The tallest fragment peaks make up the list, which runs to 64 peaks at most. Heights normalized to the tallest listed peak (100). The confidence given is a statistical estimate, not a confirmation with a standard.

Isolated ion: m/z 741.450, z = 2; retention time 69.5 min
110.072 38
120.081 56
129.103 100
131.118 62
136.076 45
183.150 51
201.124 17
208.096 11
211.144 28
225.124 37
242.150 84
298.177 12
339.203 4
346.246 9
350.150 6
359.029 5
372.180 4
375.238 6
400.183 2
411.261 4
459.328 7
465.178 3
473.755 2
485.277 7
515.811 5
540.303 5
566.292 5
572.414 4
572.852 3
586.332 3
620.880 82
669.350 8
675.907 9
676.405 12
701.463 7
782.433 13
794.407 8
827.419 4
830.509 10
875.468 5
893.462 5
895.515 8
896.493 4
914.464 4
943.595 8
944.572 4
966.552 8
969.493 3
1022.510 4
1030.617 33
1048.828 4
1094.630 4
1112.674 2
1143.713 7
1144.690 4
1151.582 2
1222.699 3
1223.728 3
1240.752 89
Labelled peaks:
  129.103 y1-H2O
  1240.752 y11
  242.150 b2
  620.880 y11²⁺
  183.150 int(PL-CO)
  225.124 b2-NH3
  1030.617 y9
  211.144 int(PL)
  201.124 int(LS)
  676.405 y12-H2O²⁺ M+1
  298.177 int(PLS)
  830.509 y7
  675.907 y12-H2O²⁺
  346.246 y3
  669.350 int(PLSLEE)
  1143.713 y10
  701.463 y6
  459.328 y4
  515.811 y9²⁺
  540.303 int(PLSLE)
  893.462 b8-NH3
  572.414 y5
  372.180 int(LEE)
  339.203 b3
  411.261 int(PLSL)
  1223.728 y11-NH3
ID: IQPLSLEELLAKK
Match probability: 99%
Alternative assignments: nothing close
Calculated mass: 1480.8865 Da
Intensity explained: 65%
Cleavages seen: 8 of 12
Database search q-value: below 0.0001
Protein: Probable ATP-dependent RNA helicase DDX23 (Ddx23, D3Z0M9)
Protein positions: 138-150
Neutral mass: 1480.885 Da
Order not fixed by the main ion series: I1-Q2, S5-L6, A11-K13

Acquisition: Organism(s): Mus musculus. Conditions of this sample: material: nuclear extract; extract: GFP-trap immunoprecipitate. The protease here was trypsin. The spectra come from Q Exactive HF-X, and fragmentation was by HCD.